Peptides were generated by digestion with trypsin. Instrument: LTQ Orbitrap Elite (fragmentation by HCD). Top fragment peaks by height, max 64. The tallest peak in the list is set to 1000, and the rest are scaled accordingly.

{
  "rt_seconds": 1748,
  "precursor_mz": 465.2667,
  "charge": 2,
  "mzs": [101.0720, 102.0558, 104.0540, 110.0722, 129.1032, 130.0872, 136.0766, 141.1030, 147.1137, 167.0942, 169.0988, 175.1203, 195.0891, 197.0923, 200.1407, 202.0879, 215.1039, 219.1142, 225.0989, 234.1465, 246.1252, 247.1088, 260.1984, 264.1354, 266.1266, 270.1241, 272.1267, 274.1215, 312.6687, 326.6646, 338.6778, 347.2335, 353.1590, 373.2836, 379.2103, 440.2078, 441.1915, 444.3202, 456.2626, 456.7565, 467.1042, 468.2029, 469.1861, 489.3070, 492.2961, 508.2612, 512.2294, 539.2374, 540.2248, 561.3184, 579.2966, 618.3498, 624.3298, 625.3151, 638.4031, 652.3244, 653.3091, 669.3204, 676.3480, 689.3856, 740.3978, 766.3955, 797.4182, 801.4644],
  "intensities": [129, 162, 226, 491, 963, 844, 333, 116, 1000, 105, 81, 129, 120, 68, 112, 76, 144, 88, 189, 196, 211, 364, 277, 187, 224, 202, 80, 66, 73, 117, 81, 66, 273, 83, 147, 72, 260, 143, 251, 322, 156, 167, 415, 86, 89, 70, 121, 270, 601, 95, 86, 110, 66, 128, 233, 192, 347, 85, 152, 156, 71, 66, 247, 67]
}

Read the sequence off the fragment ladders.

A neutral mass of 928.519 Da follows from the precursor at m/z 465.2667 with charge 2+.

y series from the C-terminal end, starting value H2O + H+ (19.018):
y1 147.1137: +128.0959 = K
y2 260.1984: +113.0847 = L/I
y3 373.2836: +113.0852 = L/I
y4 444.3202: +71.0366 = A
y6 638.4031: +194.0829 = a gap that may be G + H (this step gives no order)
y7 801.4644: +163.0613 = Y
From the final y ion to the full peptide (MH+): 128.06 = Q

So far the sequence reads QY{194.0829}ALLK, with masses in place of the unread parts. I and L are not distinguished.

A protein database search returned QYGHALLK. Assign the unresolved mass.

Gap 194.0829 -> GH (194.080)
The whole peptide comes to 928.513 Da, against 928.519 measured.

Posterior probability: 99%
Marked peaks: 101.0720 (a1), 110.0722 (Imm-H), 129.1032 (y1-H2O), 130.0872 (y1-NH3), 136.0766 (Imm-Y), 147.1137 (y1), 167.0942 (internal GH-CO), 195.0891 (internal GH), 260.1984 (y2), 264.1354 (a2), 266.1266 (internal GHA), 270.1241 (b5-H2O²⁺), 274.1215 (b2-H2O), 326.6646 (b6-H2O²⁺), 373.2836 (y3), 379.2103 (internal GHAL), 444.3202 (y4), 456.2626 (prec-H2O²⁺), 456.7565 (prec-NH3²⁺), 468.2029 (b4-H2O), 469.1861 (b4-NH3), 539.2374 (b5-H2O), 540.2248 (b5-NH3), 638.4031 (y6), 652.3244 (b6-H2O), 653.3091 (b6-NH3), 766.3955 (b7-NH3), 801.4644 (y7)